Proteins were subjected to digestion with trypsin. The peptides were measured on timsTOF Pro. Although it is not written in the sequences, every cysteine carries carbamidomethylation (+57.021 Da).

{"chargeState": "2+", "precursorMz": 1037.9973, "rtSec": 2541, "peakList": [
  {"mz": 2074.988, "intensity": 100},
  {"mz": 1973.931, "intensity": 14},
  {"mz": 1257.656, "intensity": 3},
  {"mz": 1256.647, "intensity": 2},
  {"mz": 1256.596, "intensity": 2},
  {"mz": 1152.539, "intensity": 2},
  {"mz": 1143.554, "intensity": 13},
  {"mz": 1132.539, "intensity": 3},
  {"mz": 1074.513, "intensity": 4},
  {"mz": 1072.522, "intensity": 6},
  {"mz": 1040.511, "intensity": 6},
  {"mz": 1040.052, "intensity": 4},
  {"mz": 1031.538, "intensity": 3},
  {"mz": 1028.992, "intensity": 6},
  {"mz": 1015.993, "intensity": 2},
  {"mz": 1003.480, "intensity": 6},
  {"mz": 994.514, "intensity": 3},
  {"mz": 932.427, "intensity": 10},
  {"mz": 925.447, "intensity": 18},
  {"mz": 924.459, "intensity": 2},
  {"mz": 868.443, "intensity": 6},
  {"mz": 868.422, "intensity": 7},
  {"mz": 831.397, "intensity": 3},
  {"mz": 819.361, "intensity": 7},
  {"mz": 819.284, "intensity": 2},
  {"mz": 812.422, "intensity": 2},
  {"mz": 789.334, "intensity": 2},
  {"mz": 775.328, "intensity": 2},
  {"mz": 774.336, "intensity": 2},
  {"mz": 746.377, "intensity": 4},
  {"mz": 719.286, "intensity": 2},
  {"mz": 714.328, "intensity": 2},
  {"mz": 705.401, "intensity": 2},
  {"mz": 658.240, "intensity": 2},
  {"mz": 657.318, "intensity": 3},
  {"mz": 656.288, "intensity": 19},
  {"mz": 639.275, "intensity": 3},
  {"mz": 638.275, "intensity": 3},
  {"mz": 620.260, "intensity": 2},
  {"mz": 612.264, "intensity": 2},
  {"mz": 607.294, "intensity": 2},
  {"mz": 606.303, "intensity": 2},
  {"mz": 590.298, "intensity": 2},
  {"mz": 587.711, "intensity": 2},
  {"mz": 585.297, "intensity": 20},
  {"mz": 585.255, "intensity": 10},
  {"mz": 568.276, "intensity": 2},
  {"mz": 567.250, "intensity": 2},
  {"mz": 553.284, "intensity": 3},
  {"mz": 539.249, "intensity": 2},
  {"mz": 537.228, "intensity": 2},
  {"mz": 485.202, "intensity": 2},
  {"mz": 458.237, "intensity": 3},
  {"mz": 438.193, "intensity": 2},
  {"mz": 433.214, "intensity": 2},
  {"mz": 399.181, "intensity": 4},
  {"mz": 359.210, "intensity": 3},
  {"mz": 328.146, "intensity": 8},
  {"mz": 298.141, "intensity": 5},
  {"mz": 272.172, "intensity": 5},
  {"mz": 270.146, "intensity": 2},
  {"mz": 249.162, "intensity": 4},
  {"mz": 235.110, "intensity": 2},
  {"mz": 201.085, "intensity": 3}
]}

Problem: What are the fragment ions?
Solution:
y2+	272.172
y3+	359.210
y5+	585.297
y7+	868.422
y8+	925.447
y9+	1072.522
y10+	1143.554
y11+	1256.647
y18+	1973.931
b3+	328.146
b4+	399.181
b6+	585.255
b7+	656.288
b8+	819.361
b9+	932.427
b10+	1003.480
y5-NH3+	568.276
b5-H2O+	438.193
b6-H2O+	567.250
b7-H2O+	638.275
b11-H2O+	1132.539
precursor-H2O++	1028.992
precursor+	2074.988
internal-EA	201.085
internal-PEA	298.141
y11+ 13C	1257.656

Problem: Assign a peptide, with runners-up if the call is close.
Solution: TPEAGEAYLAFGPWPESPR
Estimated probability: 0.99
Runners-up: none in contention